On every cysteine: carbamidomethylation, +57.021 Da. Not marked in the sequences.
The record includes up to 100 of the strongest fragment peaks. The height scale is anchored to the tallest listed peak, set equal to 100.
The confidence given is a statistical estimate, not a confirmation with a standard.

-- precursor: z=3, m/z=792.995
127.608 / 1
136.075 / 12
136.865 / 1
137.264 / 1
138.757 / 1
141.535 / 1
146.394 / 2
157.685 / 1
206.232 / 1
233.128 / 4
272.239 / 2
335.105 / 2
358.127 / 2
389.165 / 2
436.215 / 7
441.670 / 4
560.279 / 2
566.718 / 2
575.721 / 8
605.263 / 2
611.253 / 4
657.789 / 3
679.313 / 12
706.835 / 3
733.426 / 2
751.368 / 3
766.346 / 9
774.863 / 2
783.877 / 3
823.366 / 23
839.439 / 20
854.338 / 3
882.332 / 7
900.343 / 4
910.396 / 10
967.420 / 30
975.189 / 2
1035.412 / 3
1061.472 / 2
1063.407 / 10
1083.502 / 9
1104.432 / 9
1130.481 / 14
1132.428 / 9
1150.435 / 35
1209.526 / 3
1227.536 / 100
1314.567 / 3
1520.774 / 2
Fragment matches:
436.215,y4
679.313,y6
766.346,y7
823.366,y8
910.396,y9
967.420,y10
1130.481,y11
1227.536,y12
1314.567,y13
657.789,y13++
611.253,b7
900.343,b10
1063.407,b11
1150.435,b12
575.721,b12++
605.263,y5-NH3
1209.526,y12-H2O
882.332,b10-H2O
441.670,b10-H2O++
1132.428,b12-H2O
566.718,b12-H2O++
1035.412,a11
136.075,Y immonium
Sequences that fit: {"HGSGSGQSS[Formyl]SYSPYGSGSGWSSSR": "unlikely", "HGSGSGQSSS[Formyl]YSPYGSGSGWSSSR": "unlikely", "HGSGSGQS[Formyl]SSYSPYGSGSGWSSSR": "unlikely"}
Observed mass: 2375.963 Da

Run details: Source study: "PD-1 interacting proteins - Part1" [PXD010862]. Biological source: Mus musculus. Conditions of this sample: material: CD4+ effector T cells; extract: Strep-Tactin affinity purification of PD-1 complexes. Protease used: trypsin. Instrument: Orbitrap Fusion Lumos. These are deconvoluted peaks, so an ion of higher charge, the precursor included, can appear at its 1+ m/z.